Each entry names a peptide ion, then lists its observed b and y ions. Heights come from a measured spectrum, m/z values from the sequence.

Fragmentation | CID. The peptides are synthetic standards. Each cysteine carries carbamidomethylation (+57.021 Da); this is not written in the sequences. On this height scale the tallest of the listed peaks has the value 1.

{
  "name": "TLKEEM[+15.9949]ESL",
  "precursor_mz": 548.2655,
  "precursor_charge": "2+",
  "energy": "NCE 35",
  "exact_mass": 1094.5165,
  "peak_list": [[215.139, 0.060, "b2"], [219.134, 0.060, "y2"], [343.234, 0.020, "b3"], [348.177, 0.020, "y3"], [374.681, 0.010, "b6++"], [439.202, 0.030, "b7++"], [441.200, 0.030, "y7++"], [472.277, 0.030, "b4"], [482.718, 1.000, "b8++"], [495.212, 0.080, "y4"], [497.742, 0.010, "y8++"], [601.319, 0.050, "b5"], [624.255, 0.010, "y5"], [748.355, 0.070, "b6"], [753.297, 0.030, "y6"], [877.397, 0.130, "b7"], [881.392, 0.210, "y7"], [964.429, 0.110, "b8"]]
}

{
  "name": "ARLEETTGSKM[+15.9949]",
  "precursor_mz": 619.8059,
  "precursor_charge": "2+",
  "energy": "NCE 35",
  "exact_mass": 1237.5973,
  "peak_list": [[228.146, 0.020, "b2"], [294.148, 0.100, "y2"], [320.652, 0.020, "y6++"], [381.180, 0.080, "y3"], [385.173, 0.020, "y7++"], [429.719, 0.010, "b8++"], [438.202, 0.130, "y4"], [470.272, 0.270, "b4"], [537.283, 0.070, "b10++"], [539.249, 0.150, "y5"], [584.287, 0.030, "y10++"], [599.315, 0.310, "b5"], [640.297, 0.140, "y6"], [700.362, 0.210, "b6"], [769.340, 0.140, "y7"], [801.410, 0.410, "b7"], [858.432, 0.480, "b8"], [898.382, 0.030, "y8"], [945.464, 1.000, "b9"], [1011.466, 0.100, "y9"], [1073.559, 0.530, "b10"]]
}

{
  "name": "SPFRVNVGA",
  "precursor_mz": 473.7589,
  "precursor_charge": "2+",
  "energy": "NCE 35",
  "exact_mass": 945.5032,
  "peak_list": [[147.076, 0.104, "y2"], [185.092, 0.045, "b2"], [246.145, 0.104, "y3"], [308.182, 0.030, "y6++"], [332.160, 0.030, "b3"], [351.190, 0.090, "b6++"], [360.188, 0.045, "y4"], [381.716, 0.030, "y7++"], [400.724, 0.567, "b7++"], [429.235, 1.000, "b8++"], [430.243, 0.313, "y8++"], [459.256, 0.075, "y5"], [488.262, 0.075, "b4"], [587.330, 0.090, "b5"], [615.357, 0.060, "y6"], [701.373, 0.269, "b6"], [762.426, 0.119, "y7"], [800.441, 0.403, "b7"], [857.463, 0.045, "b8"]]
}

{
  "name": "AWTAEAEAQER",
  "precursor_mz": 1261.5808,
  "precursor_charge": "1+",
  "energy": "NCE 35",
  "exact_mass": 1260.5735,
  "peak_list": [[432.220, 0.020, "y3"], [503.257, 0.640, "y4"], [559.251, 0.070, "b5"], [630.288, 0.050, "b6"], [632.300, 0.060, "y5"], [703.337, 1.000, "y6"], [759.331, 0.110, "b7"], [830.368, 0.160, "b8"], [832.380, 0.080, "y7"], [903.417, 0.110, "y8"], [958.427, 0.060, "b9"], [1004.464, 0.140, "y9"], [1087.469, 0.140, "b10"], [1190.544, 0.020, "y10"]]
}

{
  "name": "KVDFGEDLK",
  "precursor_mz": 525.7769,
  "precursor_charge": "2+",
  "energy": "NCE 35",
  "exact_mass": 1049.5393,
  "peak_list": [[228.171, 0.020, "b2"], [260.197, 0.480, "y2"], [343.198, 0.100, "b3"], [375.224, 0.040, "y3"], [452.724, 0.020, "b8++"], [461.729, 0.010, "y8++"], [490.266, 0.030, "b4"], [504.266, 0.040, "y4"], [561.288, 0.060, "y5"], [676.330, 0.040, "b6"], [708.356, 0.200, "y6"], [791.357, 1.000, "b7"], [823.383, 0.340, "y7"], [904.441, 0.080, "b8"], [922.452, 0.300, "y8"]]
}

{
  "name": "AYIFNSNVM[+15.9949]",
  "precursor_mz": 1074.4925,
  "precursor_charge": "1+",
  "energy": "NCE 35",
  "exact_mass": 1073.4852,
  "peak_list": [[348.192, 0.020, "b3"], [379.165, 0.020, "y3"], [466.197, 0.080, "y4"], [495.260, 0.020, "b4"], [580.240, 0.110, "y5"], [609.303, 0.060, "b5"], [696.335, 0.080, "b6"], [727.308, 0.230, "y6"], [810.378, 0.100, "b7"], [840.392, 0.130, "y7"], [909.446, 1.000, "b8"]]
}

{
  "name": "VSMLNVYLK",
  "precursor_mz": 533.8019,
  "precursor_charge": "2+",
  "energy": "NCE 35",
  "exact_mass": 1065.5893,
  "peak_list": [[187.108, 0.210, "b2"], [260.197, 0.100, "y2"], [318.148, 0.090, "b3"], [423.260, 0.230, "y3"], [431.232, 0.130, "b4"], [440.752, 0.570, "y7++"], [484.268, 0.110, "y8++"], [522.329, 0.140, "y4"], [545.275, 0.030, "b5"], [636.372, 0.590, "y5"], [644.344, 0.070, "b6"], [749.456, 0.610, "y6"], [807.407, 0.040, "b7"], [880.496, 1.000, "y7"], [920.491, 0.130, "b8"], [967.528, 0.370, "y8"]]
}

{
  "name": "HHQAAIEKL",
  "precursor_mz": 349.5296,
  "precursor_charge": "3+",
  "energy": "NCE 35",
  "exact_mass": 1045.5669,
  "peak_list": [[132.102, 0.060, "y1"], [138.066, 0.010, "b2++"], [202.095, 0.340, "b3++"], [237.614, 1.000, "b4++"], [251.665, 0.130, "y4++"], [260.197, 0.080, "y2"], [273.133, 0.670, "b5++"], [275.125, 0.260, "b2"], [287.184, 0.090, "y5++"], [322.703, 0.030, "y6++"], [329.675, 0.080, "b6++"], [386.732, 0.080, "y7++"], [389.239, 0.260, "y3"], [394.196, 0.080, "b7++"], [403.184, 0.130, "b3"], [455.261, 0.010, "y8++"], [458.243, 0.100, "b8++"], [474.221, 0.220, "b4"], [502.324, 0.600, "y4"], [545.258, 0.170, "b5"], [573.361, 0.400, "y5"], [644.398, 0.040, "y6"], [658.342, 0.040, "b6"], [787.385, 0.040, "b7"]]
}

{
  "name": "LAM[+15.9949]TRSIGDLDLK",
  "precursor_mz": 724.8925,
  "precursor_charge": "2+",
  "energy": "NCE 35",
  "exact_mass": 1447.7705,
  "peak_list": [[260.197, 0.397, "y2"], [375.224, 0.044, "y3"], [430.740, 0.029, "y8++"], [481.242, 0.029, "b9++"], [488.308, 0.441, "y4"], [559.314, 0.015, "y10++"], [589.313, 0.044, "b5"], [595.298, 0.147, "b11++"], [603.335, 0.044, "y5"], [632.832, 0.044, "y11++"], [651.840, 0.044, "b12++"], [660.356, 0.177, "y6"], [668.350, 0.074, "y12++"], [676.345, 0.015, "b6"], [773.440, 0.015, "y7"], [789.429, 0.103, "b7"], [846.450, 0.044, "b8"], [860.472, 0.059, "y8"], [961.477, 0.618, "b9"], [1074.561, 0.074, "b10"], [1117.621, 0.029, "y10"], [1189.588, 1.000, "b11"], [1302.672, 0.206, "b12"]]
}

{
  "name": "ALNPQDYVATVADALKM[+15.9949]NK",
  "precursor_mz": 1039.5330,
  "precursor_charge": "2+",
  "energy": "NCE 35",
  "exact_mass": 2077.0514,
  "peak_list": [[408.191, 0.046, "y3"], [536.286, 0.057, "y4"], [553.797, 0.011, "y10++"], [639.310, 0.057, "b6"], [649.370, 0.034, "y5"], [720.407, 0.230, "y6"], [802.373, 0.069, "b7"], [835.434, 0.126, "y7"], [890.451, 1.000, "y16++"], [901.441, 0.126, "b8"], [906.471, 0.230, "y8"], [909.459, 0.023, "b17++"], [947.472, 0.287, "y17++"], [966.480, 0.023, "b18++"], [972.479, 0.080, "b9"], [1004.014, 0.023, "y18++"], [1005.540, 0.115, "y9"], [1073.526, 0.034, "b10"], [1106.587, 0.172, "y10"], [1172.595, 0.034, "b11"], [1177.625, 0.287, "y11"], [1243.632, 0.034, "b12"], [1276.693, 0.138, "y12"], [1358.659, 0.046, "b13"], [1429.696, 0.011, "b14"], [1439.756, 0.184, "y13"], [1542.780, 0.011, "b15"], [1554.783, 0.057, "y14"], [1779.895, 0.034, "y16"]]
}